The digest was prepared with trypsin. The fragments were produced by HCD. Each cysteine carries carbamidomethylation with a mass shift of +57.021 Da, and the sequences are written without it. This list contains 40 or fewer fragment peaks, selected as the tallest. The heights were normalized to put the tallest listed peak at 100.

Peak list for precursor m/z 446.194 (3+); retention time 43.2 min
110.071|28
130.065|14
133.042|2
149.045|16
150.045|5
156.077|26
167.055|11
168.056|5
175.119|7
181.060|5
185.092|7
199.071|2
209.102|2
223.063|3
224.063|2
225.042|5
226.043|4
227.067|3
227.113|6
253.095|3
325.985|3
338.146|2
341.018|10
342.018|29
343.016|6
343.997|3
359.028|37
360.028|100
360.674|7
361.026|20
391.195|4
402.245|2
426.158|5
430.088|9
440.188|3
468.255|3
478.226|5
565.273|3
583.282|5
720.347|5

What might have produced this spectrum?
QDNCVHDLQAH
Probability correct: 99%

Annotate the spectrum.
{"110.07": "immonium H", "133.04": "immonium C(cam)", "156.08": "y1", "209.10": "y2-18", "227.07": "b2-17", "227.11": "y2", "338.15": "y3-17", "360.67": "y6^2+", "426.16": "b7-18^2+", "440.19": "p-18^3+", "468.26": "y4", "565.27": "y5-18", "583.28": "y5", "720.35": "y6"}

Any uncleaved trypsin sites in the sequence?
Count: 0.

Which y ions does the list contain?
y1, y2, y4, y5 and y6.

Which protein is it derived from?
F-box-like/WD repeat-containing protein TBL1XR1 (Tbl1xr1, Q8BHJ5), residues 380 to 390.